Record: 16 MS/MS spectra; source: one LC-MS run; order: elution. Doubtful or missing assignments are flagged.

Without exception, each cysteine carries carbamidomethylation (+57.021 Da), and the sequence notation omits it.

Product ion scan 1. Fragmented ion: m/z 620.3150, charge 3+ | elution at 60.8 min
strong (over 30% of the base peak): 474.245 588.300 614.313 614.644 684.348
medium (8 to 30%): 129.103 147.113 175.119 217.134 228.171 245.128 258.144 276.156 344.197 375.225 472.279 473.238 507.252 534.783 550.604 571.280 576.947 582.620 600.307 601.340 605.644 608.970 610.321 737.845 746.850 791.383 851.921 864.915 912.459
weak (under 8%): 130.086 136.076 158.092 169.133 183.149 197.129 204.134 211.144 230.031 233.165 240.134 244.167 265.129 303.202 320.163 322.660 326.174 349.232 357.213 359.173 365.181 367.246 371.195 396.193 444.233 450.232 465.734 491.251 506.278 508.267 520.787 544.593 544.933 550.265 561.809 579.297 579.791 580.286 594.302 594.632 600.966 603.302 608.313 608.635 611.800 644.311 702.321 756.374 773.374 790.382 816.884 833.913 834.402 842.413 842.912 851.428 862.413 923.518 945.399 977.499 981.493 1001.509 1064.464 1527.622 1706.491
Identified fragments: 175.12 y1, 450.23 y4, 507.25 y5, 644.31 y6, 322.66 y6++, 791.38 y7, 396.19 y7++, 474.25 y8++, 588.30 y10++, 746.85 y12++, 582.62 y14+++, 211.14 b2, 367.25 b3, 684.35 b5, 912.46 b7, 534.78 b8++, 608.31 b9++, 842.91 b14++, 158.09 y1-NH3, 245.13 y2-NH3, 773.37 y7-H2O, 465.73 y8-NH3++, 579.30 y10-H2O++, 579.79 y10-NH3++, 737.85 y12-H2O++, 864.92 y14-NH3++, 349.23 b3-H2O, 276.16 b4-H2O++, 833.91 b14-H2O++, 834.40 b14-NH3++, 183.15 a2, 614.31 parent-H2O+++, 614.64 parent-NH3+++
Peptide: IPRW(ox)DLDRFHGTSSR, 75%

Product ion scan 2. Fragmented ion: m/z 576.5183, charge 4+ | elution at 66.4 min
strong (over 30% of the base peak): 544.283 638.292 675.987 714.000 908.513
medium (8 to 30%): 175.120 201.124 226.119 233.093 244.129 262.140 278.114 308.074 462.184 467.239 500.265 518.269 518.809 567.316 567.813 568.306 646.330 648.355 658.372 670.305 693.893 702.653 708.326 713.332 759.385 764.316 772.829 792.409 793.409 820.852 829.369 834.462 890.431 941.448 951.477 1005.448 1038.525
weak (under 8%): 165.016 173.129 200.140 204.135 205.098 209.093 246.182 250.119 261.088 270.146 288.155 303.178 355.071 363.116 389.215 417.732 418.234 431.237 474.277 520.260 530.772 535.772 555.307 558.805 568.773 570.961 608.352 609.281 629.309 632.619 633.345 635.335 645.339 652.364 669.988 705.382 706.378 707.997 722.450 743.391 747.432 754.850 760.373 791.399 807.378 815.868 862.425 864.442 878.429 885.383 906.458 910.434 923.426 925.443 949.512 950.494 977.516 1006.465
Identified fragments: 175.12 y1, 303.18 y2, 431.24 y3, 518.27 y4, 646.33 y5, 713.33 y11++, 609.28 y14+++, 638.29 y15+++, 675.99 y16+++, 714.00 y17+++, 278.11 b2, 772.83 b12++, 829.37 b13++, 261.09 b2-NH3, 764.32 b12-NH3++, 820.85 b13-NH3++, 250.12 a2
Peptide: YNISREDCDR(cit)YALQSQQR, 15%; alternatively YN(deam)ISREDCDRYALQSQQR, 10%
The fragments leave the site open.

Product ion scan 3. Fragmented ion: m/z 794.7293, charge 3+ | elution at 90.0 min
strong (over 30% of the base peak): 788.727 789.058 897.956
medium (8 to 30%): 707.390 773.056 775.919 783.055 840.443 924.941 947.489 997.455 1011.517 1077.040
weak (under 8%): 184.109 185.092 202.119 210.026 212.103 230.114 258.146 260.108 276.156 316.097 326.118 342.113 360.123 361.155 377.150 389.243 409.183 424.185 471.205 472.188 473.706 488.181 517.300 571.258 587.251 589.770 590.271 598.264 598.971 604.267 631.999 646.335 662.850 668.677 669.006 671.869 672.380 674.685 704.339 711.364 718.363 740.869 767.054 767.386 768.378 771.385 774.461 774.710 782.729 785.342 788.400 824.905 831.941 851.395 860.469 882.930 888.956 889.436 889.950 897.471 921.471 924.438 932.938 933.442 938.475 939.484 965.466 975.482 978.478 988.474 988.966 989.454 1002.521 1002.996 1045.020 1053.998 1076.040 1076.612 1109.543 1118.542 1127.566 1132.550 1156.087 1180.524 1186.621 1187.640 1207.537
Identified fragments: 276.16 y2, 389.24 y3, 517.30 y4, 646.34 y5, 860.47 y7, 1186.62 y10, 671.87 y11++, 707.39 y12++, 775.92 y13++, 840.44 y14++, 897.96 y15++, 947.49 y16++, 1011.52 y17++, 674.69 y17+++, 1077.04 y18++, 718.36 y18+++, 1127.57 y19++, 230.11 b2, 361.16 b3, 933.44 b16++, 1118.54 b19++, 258.15 y2-H2O, 888.96 y15-H2O++, 889.44 y15-NH3++, 938.48 y16-H2O++, 1002.52 y17-H2O++, 1003.00 y17-NH3++, 212.10 b2-H2O, 471.21 b4-H2O, 472.19 b4-NH3, 571.26 b5-NH3, 589.77 b10-H2O++, 590.27 b10-NH3++, 924.44 b16-H2O++, 924.94 b16-NH3++, 988.47 b17-H2O++, 988.97 b17-NH3++, 1045.02 b18-H2O++, 1109.54 b19-H2O++, 202.12 a2, 788.73 parent-H2O+++, 789.06 parent-NH3+++, 260.11 internal-MQ
Peptide: QTMQVDEHARPQTTLEQLQ(deam)K, 98%
Theoretical neutral mass: 2381.1645 Da
Taxon: Mus musculus
Residues the ladder does not order: P11-T13, T14-L15

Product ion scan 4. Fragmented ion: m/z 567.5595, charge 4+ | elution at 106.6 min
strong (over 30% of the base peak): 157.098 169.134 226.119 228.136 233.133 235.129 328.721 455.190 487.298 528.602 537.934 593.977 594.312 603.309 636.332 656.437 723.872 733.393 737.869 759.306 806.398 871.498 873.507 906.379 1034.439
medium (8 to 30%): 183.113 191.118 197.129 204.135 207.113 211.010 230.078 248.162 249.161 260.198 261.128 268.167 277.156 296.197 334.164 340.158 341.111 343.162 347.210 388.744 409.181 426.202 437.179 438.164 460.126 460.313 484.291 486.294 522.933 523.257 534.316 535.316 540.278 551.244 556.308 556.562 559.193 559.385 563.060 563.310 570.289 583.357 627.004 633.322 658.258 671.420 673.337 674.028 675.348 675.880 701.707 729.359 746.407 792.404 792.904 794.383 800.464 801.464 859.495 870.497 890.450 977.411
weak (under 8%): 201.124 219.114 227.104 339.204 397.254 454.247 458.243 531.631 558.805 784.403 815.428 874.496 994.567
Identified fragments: 248.16 y2, 460.31 y4, 559.39 y5, 656.44 y6, 328.72 y6++, 397.25 y7++, 531.63 y14+++, 675.35 b5, 737.87 b12++, 806.40 b13++, 537.93 b13+++, 570.29 b14+++, 603.31 b15+++, 636.33 b16+++, 674.03 b17+++, 729.36 b6-NH3, 563.06 parent-H2O++++, 563.31 parent-NH3++++, 296.20 internal-PVV, 343.16 internal-VS(fo)Q
Peptide: RFLEEATRVS(fo)QEHPVVLTK, 25%; alternatively RFLEEAT(fo)RVSQEHPVVLTK, 10%
The fragments leave the site open.

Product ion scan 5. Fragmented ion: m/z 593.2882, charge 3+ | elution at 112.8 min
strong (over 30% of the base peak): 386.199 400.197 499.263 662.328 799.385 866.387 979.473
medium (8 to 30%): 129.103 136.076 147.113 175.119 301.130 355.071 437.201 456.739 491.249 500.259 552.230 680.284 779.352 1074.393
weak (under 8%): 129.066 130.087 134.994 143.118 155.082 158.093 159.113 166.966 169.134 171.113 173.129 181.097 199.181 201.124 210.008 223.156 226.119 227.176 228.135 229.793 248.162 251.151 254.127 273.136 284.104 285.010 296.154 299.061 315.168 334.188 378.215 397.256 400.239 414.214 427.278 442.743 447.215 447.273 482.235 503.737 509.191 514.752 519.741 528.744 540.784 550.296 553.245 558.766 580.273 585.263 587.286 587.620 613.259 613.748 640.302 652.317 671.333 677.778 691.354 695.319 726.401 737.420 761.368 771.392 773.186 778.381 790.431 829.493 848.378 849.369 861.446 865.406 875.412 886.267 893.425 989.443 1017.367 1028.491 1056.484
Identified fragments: 175.12 y1, 437.20 y3, 552.23 y4, 680.28 y5, 779.35 y6, 866.39 y7, 979.47 y8, 558.77 y9++, 640.30 y10++, 499.26 b4, 662.33 b5, 799.39 b6, 400.20 b6++, 456.74 b7++, 500.26 b8++, 671.33 b11++, 158.09 y1-NH3, 848.38 y7-H2O, 849.37 y7-NH3, 254.13 b2-NH3, 482.24 b4-NH3, 491.25 b8-H2O++, 540.78 b9-H2O++, 771.39 a6, 587.29 parent-H2O+++, 173.13 internal-IS-CO, 201.12 internal-IS, 223.16 internal-HI-CO, 228.14 internal-VQ, 251.15 internal-HI, 273.14 internal-YH-CO, 301.13 internal-YH, 315.17 internal-SVQ, 414.21 internal-YHI, 136.08 imm Y, 587.62 parent-H2O+++ 13C
Peptide: NRLDYHISVQN(deam)MMR, 98%
Theoretical neutral mass: 1776.8400 Da
Taxon: Mus musculus
Residues the ladder does not order: N1-D4

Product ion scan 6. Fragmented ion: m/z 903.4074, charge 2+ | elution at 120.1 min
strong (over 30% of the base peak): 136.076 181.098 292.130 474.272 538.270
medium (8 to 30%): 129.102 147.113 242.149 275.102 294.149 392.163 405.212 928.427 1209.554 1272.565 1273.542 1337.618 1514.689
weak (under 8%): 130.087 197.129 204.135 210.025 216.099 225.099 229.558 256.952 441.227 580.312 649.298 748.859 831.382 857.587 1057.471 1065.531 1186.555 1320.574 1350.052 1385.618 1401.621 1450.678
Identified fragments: 147.11 y1, 294.15 y2, 538.27 y4, 928.43 y7, 1057.47 y8, 1273.54 y10, 1514.69 y12, 292.13 b2, 405.21 b3, 129.10 y1-H2O, 130.09 y1-NH3, 474.27 y4-CH4SO, 649.30 y5-H2O, 275.10 b2-NH3, 216.10 internal-QS, 242.15 internal-QL, 392.16 internal-PFM(ox), 136.08 imm Y
Peptide: YQLQSQ(deam)ENFEPFM(ox)K, 80%; alternatively YQLQ(deam)SQENFEPFM(ox)K, 20%
The fragments leave the site open.
Taxon: Mus musculus

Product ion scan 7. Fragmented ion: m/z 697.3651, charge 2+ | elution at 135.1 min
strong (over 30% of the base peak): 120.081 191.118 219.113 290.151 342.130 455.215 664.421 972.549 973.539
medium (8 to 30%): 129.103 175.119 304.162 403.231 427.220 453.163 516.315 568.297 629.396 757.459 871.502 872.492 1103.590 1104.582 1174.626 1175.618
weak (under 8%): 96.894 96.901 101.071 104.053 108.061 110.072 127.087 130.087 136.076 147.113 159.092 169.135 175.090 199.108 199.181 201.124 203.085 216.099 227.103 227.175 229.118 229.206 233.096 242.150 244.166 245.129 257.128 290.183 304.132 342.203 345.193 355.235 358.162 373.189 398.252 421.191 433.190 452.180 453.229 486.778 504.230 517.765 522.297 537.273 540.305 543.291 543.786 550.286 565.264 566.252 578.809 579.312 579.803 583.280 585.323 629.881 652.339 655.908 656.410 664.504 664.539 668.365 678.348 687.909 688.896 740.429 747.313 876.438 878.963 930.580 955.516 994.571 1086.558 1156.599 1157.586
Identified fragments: 175.12 y1, 304.16 y2, 403.23 y3, 516.32 y4, 629.40 y5, 757.46 y6, 871.50 y7, 972.55 y8, 486.78 y8++, 1103.59 y9, 1174.63 y10, 219.11 b2, 290.15 b3, 421.19 b4, 740.43 y6-NH3, 955.52 y8-NH3, 1086.56 y9-NH3, 543.29 y9-H2O++, 543.79 y9-NH3++, 578.81 y10-H2O++, 504.23 b5-H2O, 747.31 b7-NH3, 191.12 a2, 175.09 internal-AM-CO, 199.18 internal-IL-CO, 201.12 internal-VE-CO, 203.09 internal-AM, 216.10 internal-TN, 227.18 internal-IL, 229.12 internal-VE, 233.10 internal-MT, 242.15 internal-QI, 304.13 internal-AMT, 342.20 internal-LVE, 355.24 internal-QIL, 101.07 imm Q, 104.05 imm M, 120.08 imm F, 579.31 y10-H2O++ 13C
Peptide: AFAMTNQILVER with an M+1 precursor, 70%; alternatively AFAMTN(deam)QILVER, 20%
A deamidated peptide is hard to tell from a heavier isotope of the unmodified one.
Taxon: Mus musculus

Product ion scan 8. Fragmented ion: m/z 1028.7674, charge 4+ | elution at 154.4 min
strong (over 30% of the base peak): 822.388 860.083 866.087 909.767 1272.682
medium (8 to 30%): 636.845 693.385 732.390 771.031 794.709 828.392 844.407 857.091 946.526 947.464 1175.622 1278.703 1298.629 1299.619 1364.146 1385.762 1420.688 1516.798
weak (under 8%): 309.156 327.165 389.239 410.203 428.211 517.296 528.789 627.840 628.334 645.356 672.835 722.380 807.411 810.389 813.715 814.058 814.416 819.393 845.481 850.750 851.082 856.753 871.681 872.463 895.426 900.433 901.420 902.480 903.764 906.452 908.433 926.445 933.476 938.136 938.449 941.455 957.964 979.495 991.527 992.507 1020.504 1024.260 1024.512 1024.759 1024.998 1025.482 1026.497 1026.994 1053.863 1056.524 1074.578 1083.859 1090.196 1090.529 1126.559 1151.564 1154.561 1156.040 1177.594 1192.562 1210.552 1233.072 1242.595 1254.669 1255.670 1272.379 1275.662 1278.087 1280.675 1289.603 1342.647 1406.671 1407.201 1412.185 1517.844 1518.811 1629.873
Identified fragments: 389.24 y3, 517.30 y5, 645.36 y6, 732.39 y7, 845.48 y8, 946.53 y9, 1074.58 y10, 1175.62 y11, 1272.68 y12, 636.85 y12++, 1385.76 y13, 693.39 y13++, 1516.80 y14, 1629.87 y15, 1177.59 y23++, 807.41 b7, 991.53 b9, 672.84 b12++, 722.38 b13++, 844.41 b15++, 908.43 b17++, 957.96 b18++, 1026.50 b19++, 1156.04 b22++, 771.03 b22+++, 794.71 b23+++, 828.39 b24+++, 1298.63 b25++, 866.09 b25+++, 1364.15 b26++, 909.77 b26+++, 1420.69 b27++, 947.46 b27+++, 628.33 y6-NH3, 528.79 y10-H2O++, 1254.67 y12-H2O, 1255.67 y12-NH3, 627.84 y12-H2O++, 327.17 b6-NH3++, 1233.07 b24-H2O++, 1289.60 b25-H2O++, 1412.19 b27-NH3++, 1024.26 parent-H2O++++, 1024.51 parent-NH3++++, 428.21 internal-PTQT, 1024.76 parent-NH3++++ 13C, 1026.99 b19++ 13C
Peptide: EGRVIS(fo)HAISEHVEDAGVHSGDATLMLPTQTISQGAIEK, 60%

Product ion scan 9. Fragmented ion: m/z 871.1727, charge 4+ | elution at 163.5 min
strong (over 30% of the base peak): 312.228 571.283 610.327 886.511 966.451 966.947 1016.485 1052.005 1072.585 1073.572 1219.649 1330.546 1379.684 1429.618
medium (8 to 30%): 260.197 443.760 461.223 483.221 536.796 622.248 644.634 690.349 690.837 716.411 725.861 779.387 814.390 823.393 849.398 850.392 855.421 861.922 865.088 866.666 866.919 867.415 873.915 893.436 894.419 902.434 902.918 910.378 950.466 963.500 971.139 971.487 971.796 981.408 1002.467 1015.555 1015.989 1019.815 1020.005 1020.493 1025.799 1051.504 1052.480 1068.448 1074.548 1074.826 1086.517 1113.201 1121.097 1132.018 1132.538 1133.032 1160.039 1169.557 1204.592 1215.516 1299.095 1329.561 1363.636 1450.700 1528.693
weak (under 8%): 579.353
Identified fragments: none made
Peptide: not identified

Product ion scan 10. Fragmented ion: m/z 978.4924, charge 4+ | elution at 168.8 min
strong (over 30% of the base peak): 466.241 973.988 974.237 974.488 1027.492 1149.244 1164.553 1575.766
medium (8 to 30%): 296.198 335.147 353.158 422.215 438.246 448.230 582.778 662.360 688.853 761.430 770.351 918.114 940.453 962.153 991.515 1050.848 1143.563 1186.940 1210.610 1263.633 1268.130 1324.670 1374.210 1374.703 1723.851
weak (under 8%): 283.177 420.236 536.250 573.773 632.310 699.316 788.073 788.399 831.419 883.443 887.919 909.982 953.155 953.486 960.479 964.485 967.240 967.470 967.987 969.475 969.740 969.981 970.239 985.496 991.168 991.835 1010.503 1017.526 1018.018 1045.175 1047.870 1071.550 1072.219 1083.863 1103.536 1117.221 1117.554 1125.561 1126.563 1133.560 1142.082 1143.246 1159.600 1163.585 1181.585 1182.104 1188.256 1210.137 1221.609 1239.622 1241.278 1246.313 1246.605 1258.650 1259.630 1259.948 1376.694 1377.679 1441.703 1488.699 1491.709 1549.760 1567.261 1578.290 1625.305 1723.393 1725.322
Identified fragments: 536.25 y4, 699.32 y5, 770.35 y6, 883.44 y7, 940.45 y8, 1027.49 y9, 1164.55 y10, 582.78 y10++, 1263.63 y11, 632.31 y11++, 1376.69 y12, 688.85 y12++, 1491.71 y13, 831.42 y14++, 1103.54 y20++, 1181.59 y21++, 788.07 y21+++, 918.11 y24+++, 1575.77 y28++, 1050.85 y28+++, 1625.31 y29++, 1083.86 y29+++, 1149.24 y31+++, 1186.94 y32+++, 1239.62 y34+++, 1258.65 y35+++, 353.16 b4, 466.24 b5, 662.36 b7, 761.43 b8, 1159.60 b12, 1549.76 b15, 909.98 b17++, 953.49 b18++, 1017.53 b20++, 1125.56 b22++, 1210.61 b23++, 1268.13 b24++, 1324.67 b25++, 1374.21 b26++, 962.15 b27+++, 991.17 b28+++, 1047.87 b30+++, 1071.55 b31+++, 573.77 y10-H2O++, 1246.61 y11-NH3, 1567.26 y28-NH3++, 335.15 b4-H2O, 448.23 b5-H2O, 1259.63 b24-NH3++, 438.25 a5, 973.99 parent-H2O++++, 974.24 parent-NH3++++, 296.20 internal-PVV, 974.49 parent-NH3++++ 13C, 1374.70 b26++ 13C
Peptide: HGGTIPVVPTAEFQDRISGASEK(ac)DIVHSGLAYTMER, 90%
Theoretical neutral mass: 3909.9320 Da
Taxon: Mus musculus
Residues the ladder does not order: G3-T4, P6-V7, P9-E12, F13-D15, G19-A20, S21-E22, T33-R36

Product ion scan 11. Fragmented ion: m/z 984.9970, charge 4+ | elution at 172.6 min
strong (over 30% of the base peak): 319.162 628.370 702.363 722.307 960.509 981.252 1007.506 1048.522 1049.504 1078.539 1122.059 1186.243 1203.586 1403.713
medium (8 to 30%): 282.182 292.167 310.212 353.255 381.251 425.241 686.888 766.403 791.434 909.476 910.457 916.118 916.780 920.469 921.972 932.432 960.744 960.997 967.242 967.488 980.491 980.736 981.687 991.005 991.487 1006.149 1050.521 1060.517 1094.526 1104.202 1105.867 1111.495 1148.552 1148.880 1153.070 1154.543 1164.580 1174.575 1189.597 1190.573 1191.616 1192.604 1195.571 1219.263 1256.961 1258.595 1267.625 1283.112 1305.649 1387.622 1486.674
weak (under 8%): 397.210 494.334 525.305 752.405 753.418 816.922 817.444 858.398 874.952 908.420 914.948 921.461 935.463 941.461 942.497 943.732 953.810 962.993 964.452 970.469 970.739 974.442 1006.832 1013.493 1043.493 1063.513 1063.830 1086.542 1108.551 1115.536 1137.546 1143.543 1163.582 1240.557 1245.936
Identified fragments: 319.16 y3, 628.37 y6, 791.43 y7, 920.47 y8, 1007.51 y9, 1078.54 y10, 1191.62 y11, 1403.71 y13, 702.36 y13++, 766.40 y14++, 921.46 y16++, 1060.52 y18++, 1153.07 y20++, 1283.11 y22++, 1006.15 y26+++, 1148.55 y30+++, 1186.24 y31+++, 1219.26 y32+++, 1256.96 y33+++, 967.24 y34++++, 282.18 b3, 381.25 b4, 494.33 b5, 686.89 b13++, 752.41 b14++, 816.92 b15++, 909.48 b17++, 991.01 b18++, 1048.52 b19++, 1122.06 b20++, 1203.59 b21++, 1267.63 b22++, 916.12 b24+++, 953.81 b25+++, 1049.50 b28+++, 970.47 y17-NH3++, 353.26 a4, 980.49 parent-H2O++++, 980.74 parent-NH3++++, 292.17 internal-YK, 310.21 internal-PLV, 397.21 internal-PN(deam)LA, 425.24 internal-PLVD, 967.49 y34++++ 13C, 1148.88 y30+++ 13C
Peptide: APLVLEQGLRGTHMENAYDFYKPN(deam)LASEYPLVDGK, 95%
Theoretical neutral mass: 3935.9404 Da
Taxon: Mus musculus
Residues the ladder does not order: E6-L9, R10-H13, N16-A17, P23-N24, P30-V32, D33-K35

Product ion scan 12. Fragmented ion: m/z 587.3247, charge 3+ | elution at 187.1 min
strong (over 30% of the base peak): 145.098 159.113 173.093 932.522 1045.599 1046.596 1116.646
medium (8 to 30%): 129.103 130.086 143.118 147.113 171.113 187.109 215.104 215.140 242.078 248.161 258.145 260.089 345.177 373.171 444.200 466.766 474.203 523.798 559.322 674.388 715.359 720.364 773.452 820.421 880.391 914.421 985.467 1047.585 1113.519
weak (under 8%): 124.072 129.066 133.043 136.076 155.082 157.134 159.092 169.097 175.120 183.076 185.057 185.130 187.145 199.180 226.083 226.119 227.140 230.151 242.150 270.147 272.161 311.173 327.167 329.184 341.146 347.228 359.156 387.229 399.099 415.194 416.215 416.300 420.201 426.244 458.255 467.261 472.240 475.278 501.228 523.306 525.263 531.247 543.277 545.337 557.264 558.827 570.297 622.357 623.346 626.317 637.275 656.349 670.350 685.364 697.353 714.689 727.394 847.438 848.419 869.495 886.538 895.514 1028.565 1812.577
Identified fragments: 147.11 y1, 248.16 y2, 347.23 y3, 622.36 y5, 932.52 y8, 466.77 y8++, 1045.60 y9, 523.31 y9++, 1116.65 y10, 558.83 y10++, 173.09 b2, 272.16 b3, 531.25 b6, 715.36 b8, 129.10 y1-H2O, 130.09 y1-NH3, 230.15 y2-H2O, 458.26 y4-NH3, 155.08 b2-H2O, 626.32 b7-H2O, 697.35 b8-H2O, 145.10 a2, 143.12 internal-AV-CO, 157.13 internal-IA-CO, 171.11 internal-AV, 185.13 internal-IA, 187.11 internal-VD-CO, 215.10 internal-VD, 242.08 internal-DSG-H2O, 242.15 internal-GIA, 258.15 internal-SGI, 260.09 internal-DSG, 311.17 internal-LT(-h2o)N, 329.18 internal-QVT, 359.16 internal-VDSG, 373.17 internal-AVDS, 1046.60 y9 13C
Peptide: TAVDSGIALLT(-h2o)NFQVTK, 70%

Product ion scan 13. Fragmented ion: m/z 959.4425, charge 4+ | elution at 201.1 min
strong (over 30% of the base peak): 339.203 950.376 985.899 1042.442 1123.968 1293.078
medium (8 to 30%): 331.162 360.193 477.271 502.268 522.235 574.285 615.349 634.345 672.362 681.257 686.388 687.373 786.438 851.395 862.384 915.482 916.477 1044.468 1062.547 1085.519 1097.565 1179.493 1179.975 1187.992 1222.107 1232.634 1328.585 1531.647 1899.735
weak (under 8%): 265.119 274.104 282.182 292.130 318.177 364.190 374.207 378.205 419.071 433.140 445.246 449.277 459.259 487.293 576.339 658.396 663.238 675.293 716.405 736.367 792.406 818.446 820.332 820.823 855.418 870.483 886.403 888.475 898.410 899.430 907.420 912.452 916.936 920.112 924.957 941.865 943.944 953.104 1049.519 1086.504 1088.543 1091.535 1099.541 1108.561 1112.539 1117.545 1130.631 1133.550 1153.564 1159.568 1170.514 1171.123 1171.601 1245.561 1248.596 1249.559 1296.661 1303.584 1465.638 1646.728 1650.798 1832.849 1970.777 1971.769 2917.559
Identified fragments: 318.18 y3, 736.37 y6, 899.43 y7, 1085.52 y9, 820.33 y14++, 1899.74 y16, 950.38 y16++, 1970.78 y17, 985.90 y17++, 1042.44 y18++, 1123.97 y19++, 1187.99 y20++, 1293.08 y22++, 862.38 y22+++, 1328.59 y23++, 265.12 b2, 378.21 b3, 477.27 b4, 576.34 b5, 1108.56 b11, 941.87 y16-NH3++, 1179.49 y20-NH3++, 360.19 b3-H2O, 459.26 b4-H2O, 716.41 b7-H2O, 888.48 b9-H2O, 1232.63 b13-H2O, 449.28 a4, 274.10 internal-ASD, 282.18 internal-APL, 292.13 internal-QY, 331.16 internal-SATA, 339.20 internal-PLQ, 445.25 internal-YLAP, 502.27 internal-PLQY, 615.35 internal-PLQYL, 686.39 internal-PLQYLA, 1971.77 y17 13C
Peptide: YTIVVSATASDAAPLQYLAPYSGCSM(diox)GEYFRDNGK, 80%

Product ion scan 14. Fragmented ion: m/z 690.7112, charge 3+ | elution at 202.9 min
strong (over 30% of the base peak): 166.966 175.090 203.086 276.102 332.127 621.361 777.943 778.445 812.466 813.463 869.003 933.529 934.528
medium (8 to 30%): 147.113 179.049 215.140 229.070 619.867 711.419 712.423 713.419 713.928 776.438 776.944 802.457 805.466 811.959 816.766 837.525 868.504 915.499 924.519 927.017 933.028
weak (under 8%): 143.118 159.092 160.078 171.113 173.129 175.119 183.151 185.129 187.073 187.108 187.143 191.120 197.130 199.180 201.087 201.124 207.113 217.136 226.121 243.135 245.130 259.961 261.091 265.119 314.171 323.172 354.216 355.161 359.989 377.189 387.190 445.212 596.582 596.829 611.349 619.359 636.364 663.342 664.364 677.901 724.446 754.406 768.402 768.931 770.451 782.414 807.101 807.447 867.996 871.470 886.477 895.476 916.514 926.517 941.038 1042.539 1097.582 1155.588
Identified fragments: 175.12 y1, 377.19 y2, 915.50 y7, 621.36 y10++, 677.90 y11++, 713.42 y12++, 777.94 y13++, 813.46 y14++, 934.53 y16++, 203.09 b2, 332.13 b3, 445.21 b4, 1042.54 b10, 768.93 y13-H2O++, 782.41 b15-NH3++, 175.09 a2, 314.17 internal-EIA, 159.09 imm W, 778.45 y13++ 13C
Peptide: AMEIAEALGRIPQTVLW(ox)R, 40%; alternatively AMEIAEALGRIP(ox)QTVLWR, 35%
The fragments leave the site open.

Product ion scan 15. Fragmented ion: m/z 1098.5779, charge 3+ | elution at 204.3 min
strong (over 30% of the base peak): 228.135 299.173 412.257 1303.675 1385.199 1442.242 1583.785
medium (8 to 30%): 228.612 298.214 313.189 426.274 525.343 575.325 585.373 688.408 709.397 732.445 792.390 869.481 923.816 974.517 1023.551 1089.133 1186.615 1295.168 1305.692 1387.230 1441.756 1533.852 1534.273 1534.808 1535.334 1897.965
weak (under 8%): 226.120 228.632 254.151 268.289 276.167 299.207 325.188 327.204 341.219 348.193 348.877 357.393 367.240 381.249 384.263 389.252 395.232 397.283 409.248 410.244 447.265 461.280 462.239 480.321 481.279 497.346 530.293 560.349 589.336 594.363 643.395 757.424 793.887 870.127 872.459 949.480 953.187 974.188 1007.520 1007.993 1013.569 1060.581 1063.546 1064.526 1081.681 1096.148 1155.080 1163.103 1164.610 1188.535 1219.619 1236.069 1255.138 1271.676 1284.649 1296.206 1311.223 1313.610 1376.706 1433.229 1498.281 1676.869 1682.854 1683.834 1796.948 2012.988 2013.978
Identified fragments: 276.17 y2, 389.25 y3, 585.37 y5, 732.45 y6, 1013.57 y9, 1583.79 y14, 792.39 y14++, 1682.85 y15, 1897.97 y17, 949.48 y17++, 2012.99 y18, 1063.55 y19++, 1219.62 y22++, 1255.14 y23++, 1303.68 y24++, 1385.20 y25++, 1441.76 y26++, 1498.28 y27++, 228.14 b2, 299.17 b3, 412.26 b4, 525.34 b5, 688.41 b6, 1295.17 y24-NH3++, 1376.71 y25-NH3++, 1433.23 y26-NH3++, 395.23 b4-NH3, 384.26 a4, 497.35 a5, 298.21 internal-ALI, 313.19 internal-QAL, 410.24 internal-PALQ, 426.27 internal-QALI, 461.28 internal-ALIY, 481.28 internal-PALQA, 594.36 internal-PALQAL, 2013.98 y18 13C
Peptide: VQALIYPALQALDTNVPSQQ(deam)EGSHFPVLTR, 50%; alternatively VQALIYPALQALDTNVPSQ(deam)QEGSHFPVLTR, 45%
The fragments leave the site open.
Taxon: Mus musculus

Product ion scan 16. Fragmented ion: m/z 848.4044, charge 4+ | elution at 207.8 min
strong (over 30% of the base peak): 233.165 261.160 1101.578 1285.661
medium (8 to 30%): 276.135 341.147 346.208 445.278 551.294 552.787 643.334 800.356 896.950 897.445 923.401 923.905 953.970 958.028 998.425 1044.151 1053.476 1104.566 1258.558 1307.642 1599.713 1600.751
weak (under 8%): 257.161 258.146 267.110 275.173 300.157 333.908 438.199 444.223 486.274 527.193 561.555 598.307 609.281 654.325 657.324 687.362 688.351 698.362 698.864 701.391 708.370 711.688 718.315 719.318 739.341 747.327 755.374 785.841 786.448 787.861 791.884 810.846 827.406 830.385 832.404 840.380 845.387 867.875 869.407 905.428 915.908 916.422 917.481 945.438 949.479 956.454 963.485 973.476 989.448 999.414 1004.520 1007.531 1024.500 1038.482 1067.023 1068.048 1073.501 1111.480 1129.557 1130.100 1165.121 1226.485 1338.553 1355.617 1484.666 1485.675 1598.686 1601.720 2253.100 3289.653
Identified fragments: none made
Peptide: no reliable match

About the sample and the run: The sample comes from Mus musculus. Sample details: material: primary hepatocytes; genotype: liver-specific Cluh knockout. Protein digestion was performed with trypsin. Spectra were acquired by HCD fragmentation; the instrument was Q Exactive.